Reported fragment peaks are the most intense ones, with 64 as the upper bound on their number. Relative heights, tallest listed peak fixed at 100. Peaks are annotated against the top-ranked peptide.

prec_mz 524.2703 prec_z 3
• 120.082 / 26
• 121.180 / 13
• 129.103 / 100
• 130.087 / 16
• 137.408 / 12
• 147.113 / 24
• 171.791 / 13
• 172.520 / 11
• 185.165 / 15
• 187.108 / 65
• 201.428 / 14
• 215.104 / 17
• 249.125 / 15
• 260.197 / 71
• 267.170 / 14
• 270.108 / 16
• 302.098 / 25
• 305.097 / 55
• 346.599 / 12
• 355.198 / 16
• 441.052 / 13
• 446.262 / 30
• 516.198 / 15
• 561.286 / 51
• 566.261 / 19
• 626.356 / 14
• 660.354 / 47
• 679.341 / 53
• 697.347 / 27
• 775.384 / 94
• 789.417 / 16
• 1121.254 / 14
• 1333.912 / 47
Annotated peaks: 129.103 y1-H2O; 130.087 y1-NH3; 147.113 y1; 187.108 internal-VD-CO; 215.104 internal-VD; 260.197 y2; 270.108 internal-PDG; 302.098 internal-DGE; 446.262 y4; 561.286 y5; 566.261 b6-H2O; 660.354 y6; 679.341 b7-H2O; 697.347 b7; 775.384 y7
Putative peptide: EGKPDGLVDVDGELK
Est. probability: 99%
Monoisotopic mass: 1569.7886 Da
Cleavages seen: 7 of 14
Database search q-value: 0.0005
Neutral mass: 1569.789 Da

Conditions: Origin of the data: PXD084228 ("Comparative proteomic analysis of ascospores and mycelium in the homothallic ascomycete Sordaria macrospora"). Taxon: Sordaria macrospora. Sample conditions: genotype: wild type; medium: SWG medium. Enzyme: trypsin. These are HCD spectra acquired on Q Exactive HF.